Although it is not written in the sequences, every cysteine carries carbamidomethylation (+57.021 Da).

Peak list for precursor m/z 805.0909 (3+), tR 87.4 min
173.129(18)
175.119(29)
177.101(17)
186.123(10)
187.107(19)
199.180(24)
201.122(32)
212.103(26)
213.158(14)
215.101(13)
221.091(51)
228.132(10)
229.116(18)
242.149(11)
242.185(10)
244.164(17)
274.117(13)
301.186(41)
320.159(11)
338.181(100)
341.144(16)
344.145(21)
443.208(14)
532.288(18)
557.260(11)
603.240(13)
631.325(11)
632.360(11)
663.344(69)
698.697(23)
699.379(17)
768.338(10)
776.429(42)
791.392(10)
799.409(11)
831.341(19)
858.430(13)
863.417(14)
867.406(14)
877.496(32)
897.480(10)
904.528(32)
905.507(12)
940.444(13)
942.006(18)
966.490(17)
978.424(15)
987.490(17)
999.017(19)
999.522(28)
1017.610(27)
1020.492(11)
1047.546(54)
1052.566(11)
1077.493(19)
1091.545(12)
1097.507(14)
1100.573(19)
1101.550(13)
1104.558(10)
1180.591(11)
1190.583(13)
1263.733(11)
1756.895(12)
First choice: YGVPNEFDLDFVLKLPIDYR 0.90
PTMs: none; Formula: C115H169N25O32; Calculated mass: 2412.2365 Da; Precursor error: +5.9 ppm; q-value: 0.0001; Protein: Cyclic GMP-AMP synthase (100114275, A0A7M7G0W7); Species: Nasonia vitripennis; Neutral mass: 2412.251 Da; Stretches of unproven order: Y1-G2, F7-D10, F11-V12, P16-D18
Matched peaks: y1 175.119 | b2 221.091 | b3 320.159 | y2 338.181 | internal-PNE 341.144 | internal-DLD 344.145 | internal-PNEFD 603.240 | y5 663.344 | y17(3+) 698.697 | y6 776.429 | p-NH3(3+) 799.409 | y14(2+) 877.496 | y7 904.528 | y15(2+) 942.006 | y16(2+) 999.017 | y16(2+)+i 999.522 | y8 1017.610 | y17(2+) 1047.546 | y10 1263.733

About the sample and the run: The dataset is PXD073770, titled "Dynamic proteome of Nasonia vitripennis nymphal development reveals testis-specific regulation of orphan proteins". The sample was obtained from Nasonia vitripennis. Protease: trypsin. Acquisition instrument: Q Exactive HF.